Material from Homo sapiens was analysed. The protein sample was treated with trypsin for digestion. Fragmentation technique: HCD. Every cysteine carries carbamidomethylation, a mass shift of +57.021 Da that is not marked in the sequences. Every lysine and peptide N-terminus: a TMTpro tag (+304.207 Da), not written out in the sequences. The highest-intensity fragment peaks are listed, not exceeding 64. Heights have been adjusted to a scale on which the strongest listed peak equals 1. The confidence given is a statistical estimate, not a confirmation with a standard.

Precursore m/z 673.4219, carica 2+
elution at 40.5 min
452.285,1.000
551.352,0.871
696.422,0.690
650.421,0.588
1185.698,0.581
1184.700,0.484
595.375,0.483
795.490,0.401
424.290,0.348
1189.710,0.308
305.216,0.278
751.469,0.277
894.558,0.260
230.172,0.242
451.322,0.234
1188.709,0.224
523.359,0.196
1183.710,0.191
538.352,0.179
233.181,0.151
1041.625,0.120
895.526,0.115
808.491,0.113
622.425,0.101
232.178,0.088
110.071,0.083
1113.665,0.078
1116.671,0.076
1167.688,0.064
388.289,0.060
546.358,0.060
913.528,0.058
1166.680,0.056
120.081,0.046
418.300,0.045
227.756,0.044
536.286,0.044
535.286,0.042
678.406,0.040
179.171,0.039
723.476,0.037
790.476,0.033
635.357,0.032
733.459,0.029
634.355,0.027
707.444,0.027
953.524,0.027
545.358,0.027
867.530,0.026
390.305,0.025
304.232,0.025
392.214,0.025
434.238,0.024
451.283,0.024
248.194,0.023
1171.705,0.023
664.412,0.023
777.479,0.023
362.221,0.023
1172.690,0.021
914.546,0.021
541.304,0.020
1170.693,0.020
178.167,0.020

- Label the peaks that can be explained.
  451.322 is y1, 538.352 is y2, 595.375 is y3, 696.422 is y4, 795.490 is y5, 894.558 is y6, 452.285 is b1, 551.352 is b2, 650.421 is b3, 751.469 is b4, 808.491 is b5, 895.526 is b6, 678.406 is y4-H2O, 777.479 is y5-H2O, 733.459 is b4-H2O, 790.476 is b5-H2O, 424.290 is a1, 523.359 is a2, 622.425 is a3, 723.476 is a4, 867.530 is a6, 664.412 is prec-H2O(2+), 120.081 is immonium F, 305.216 is cleaved tag

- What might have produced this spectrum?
  FVVTGSK
Estimated probability: 0.99

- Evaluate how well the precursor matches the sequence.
  From the calculated m/z, 673.4204, an error of +2.2 ppm follows.